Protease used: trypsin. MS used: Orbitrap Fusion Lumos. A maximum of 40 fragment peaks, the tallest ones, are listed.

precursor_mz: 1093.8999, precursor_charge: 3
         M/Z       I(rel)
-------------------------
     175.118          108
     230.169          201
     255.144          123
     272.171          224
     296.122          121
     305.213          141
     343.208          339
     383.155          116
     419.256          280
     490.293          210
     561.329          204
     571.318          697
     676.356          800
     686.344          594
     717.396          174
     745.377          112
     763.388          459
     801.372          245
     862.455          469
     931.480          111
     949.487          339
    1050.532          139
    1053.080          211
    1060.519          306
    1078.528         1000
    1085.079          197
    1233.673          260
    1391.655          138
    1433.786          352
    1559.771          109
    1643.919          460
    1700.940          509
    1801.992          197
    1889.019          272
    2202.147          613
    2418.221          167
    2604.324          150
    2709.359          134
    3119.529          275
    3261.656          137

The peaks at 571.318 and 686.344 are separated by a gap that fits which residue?
The spacing comes out at 115.026. That corresponds to aspartate (D), residue mass 115.027.

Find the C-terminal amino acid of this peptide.
R, arginine.

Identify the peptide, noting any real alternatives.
{"[TMTpro]-NAADSVSEPSESTGPITVK[TMTpro]DDVEAPR": 0.99}

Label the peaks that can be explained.
175.118,y1 +R
272.171,y2 +P
343.208,y3 +A
571.318,y5 +VE
686.344,y6 +D
801.372,y7 +D
1233.673,y8 +K[TMTpro]
1433.786,y10 +TV
717.396,y10^2
1643.919,y12 +PI
1700.940,y13 +G
1801.992,y14 +T
1889.019,y15 +S
2202.147,y18 +PSE
2418.221,y20 +SE
2604.324,y22 +SV
419.256,b1 +[TMTpro]-N
490.293,b2 +A
561.329,b3 +A
676.356,b4 +D
763.388,b5 +S
862.455,b6 +V
949.487,b7 +S
1078.528,b8 +E
1391.655,b11 +PSE
2709.359,b21
255.144,y2-NH3
745.377,b5-H2O
931.480,b7-H2O
1060.519,b8-H2O
1050.532,a8
305.213,whole tag

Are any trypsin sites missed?
1, located after K19.

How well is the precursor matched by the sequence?
With a calculated m/z of 1093.8994, the error comes to +0.5 ppm.

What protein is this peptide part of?
Titin (Ttn, A2ASS6), residues 27552 to 27577.

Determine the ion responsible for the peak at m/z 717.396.
Assignment for m/z 717.396: y10^2, i.e. the last 10 residues (TVKDDVEAPR), charge 2+.